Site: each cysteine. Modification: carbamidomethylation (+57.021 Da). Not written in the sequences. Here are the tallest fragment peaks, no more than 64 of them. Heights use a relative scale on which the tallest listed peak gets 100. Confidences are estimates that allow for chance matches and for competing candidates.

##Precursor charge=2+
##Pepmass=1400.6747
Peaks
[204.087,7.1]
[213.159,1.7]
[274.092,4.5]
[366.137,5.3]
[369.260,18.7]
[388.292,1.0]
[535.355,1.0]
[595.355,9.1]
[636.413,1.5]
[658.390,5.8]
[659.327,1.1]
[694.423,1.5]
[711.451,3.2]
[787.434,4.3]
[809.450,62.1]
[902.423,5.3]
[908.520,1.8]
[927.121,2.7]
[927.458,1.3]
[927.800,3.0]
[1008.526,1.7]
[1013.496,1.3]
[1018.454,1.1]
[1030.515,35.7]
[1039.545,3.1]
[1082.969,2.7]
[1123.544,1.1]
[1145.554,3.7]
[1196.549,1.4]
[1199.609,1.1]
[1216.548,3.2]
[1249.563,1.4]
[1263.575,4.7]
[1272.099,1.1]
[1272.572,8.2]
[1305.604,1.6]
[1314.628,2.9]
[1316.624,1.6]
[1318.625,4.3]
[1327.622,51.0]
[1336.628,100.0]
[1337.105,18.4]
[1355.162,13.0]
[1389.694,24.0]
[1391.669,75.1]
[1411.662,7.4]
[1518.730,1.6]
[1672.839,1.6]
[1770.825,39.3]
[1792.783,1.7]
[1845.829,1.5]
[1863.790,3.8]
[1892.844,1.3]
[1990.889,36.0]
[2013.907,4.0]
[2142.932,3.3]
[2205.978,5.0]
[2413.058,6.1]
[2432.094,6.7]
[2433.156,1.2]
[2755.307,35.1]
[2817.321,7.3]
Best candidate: LVRPEVDVMCTAFHDNEETFLKK plus a sodium ion in place of a proton (+21.982 Da), site not determined - very likely
Source protein: Albumin (ALB, P02768)
Protein positions: 139-161
Taxon: Homo sapiens
Measured neutral mass: 2799.335 Da
Identified fragments: b2 = 213.159 | b3 = 369.260 | y3 = 388.292 | y4 = 535.355 | b5 = 595.355 | y5 = 636.413 | b6 = 694.423 | y6 = 787.434 | b7 = 809.450 | b8 = 908.520 | y8-NH3 = 1013.496 | y8 = 1030.515 | b9 = 1039.545 | b18^2 = 1082.969 | y9 = 1145.554 | y20^2 = 1216.548 | b21^2 = 1263.575 | b22-H2O^2 = 1318.625 | b22^2 = 1327.622 | parent-H2O^2 = 1391.669 | y11-H2O = 1411.662 | b13 = 1518.730 | b15 = 1770.825 | y15 = 1892.844 | b17 = 2013.907 | y18 = 2205.978 | b20 = 2413.058 | y20 = 2432.094

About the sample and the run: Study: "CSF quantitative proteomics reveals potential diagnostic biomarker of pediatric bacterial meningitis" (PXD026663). Biological source: Homo sapiens. Sample details: material: cerebrospinal fluid. Proteolytic enzyme: trypsin. Instrument = Q Exactive. These are deconvoluted peaks, so an ion of higher charge, the precursor included, can appear at its 1+ m/z.